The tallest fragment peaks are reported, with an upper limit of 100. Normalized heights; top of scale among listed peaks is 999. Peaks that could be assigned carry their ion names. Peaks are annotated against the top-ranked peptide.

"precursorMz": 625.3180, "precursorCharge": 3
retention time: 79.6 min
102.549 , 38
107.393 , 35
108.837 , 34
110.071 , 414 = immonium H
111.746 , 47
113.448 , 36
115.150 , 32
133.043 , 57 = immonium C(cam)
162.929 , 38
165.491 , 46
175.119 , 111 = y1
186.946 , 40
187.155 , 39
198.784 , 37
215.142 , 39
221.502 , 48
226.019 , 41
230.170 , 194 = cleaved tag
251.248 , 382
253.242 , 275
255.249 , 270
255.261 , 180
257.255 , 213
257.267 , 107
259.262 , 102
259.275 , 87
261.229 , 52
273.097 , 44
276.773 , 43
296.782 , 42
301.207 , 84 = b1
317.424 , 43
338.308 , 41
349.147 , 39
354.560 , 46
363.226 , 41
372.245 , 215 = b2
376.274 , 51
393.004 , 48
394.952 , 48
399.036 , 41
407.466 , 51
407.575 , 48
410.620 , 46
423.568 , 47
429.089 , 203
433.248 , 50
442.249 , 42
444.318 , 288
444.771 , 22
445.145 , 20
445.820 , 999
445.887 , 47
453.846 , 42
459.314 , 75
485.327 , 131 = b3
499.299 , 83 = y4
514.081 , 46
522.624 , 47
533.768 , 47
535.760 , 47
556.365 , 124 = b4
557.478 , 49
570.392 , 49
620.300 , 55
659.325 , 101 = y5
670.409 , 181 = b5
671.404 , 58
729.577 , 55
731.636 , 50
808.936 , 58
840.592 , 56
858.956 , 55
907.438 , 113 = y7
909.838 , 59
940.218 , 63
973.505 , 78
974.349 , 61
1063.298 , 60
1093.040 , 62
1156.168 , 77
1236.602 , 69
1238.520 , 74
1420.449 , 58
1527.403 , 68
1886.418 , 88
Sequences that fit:
- [TMT6plex]-AAIANHC[Carbamidomethyl]FTC[Carbamidomethyl]PINR (confidence 99%)
Mods: a TMT 6/10/11-plex tag on the N-terminus, carbamidomethylation on C7 and carbamidomethylation on C10
Formula: C77[13C]4H129N24[15N]O22S2
Explained intensity: 23%
Protein: Beta-ureidopropionase (A0A3Q2FY25)
Precursor neutral mass: 1872.932 Da
Cleavage: one end was not made by the enzyme

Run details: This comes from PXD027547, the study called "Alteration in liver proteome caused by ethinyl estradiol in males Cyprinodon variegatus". Organism of origin: Cyprinodon variegatus. Sample details: run type: fraction series; material: liver; sex: male; TMT mix: 5 ethinyl estradiol 100 ng/L pools and 5 solvent control (DMSO) pools; time: 7 days exposure. Protease: trypsin. Mass spectrometer: LTQ Orbitrap Elite.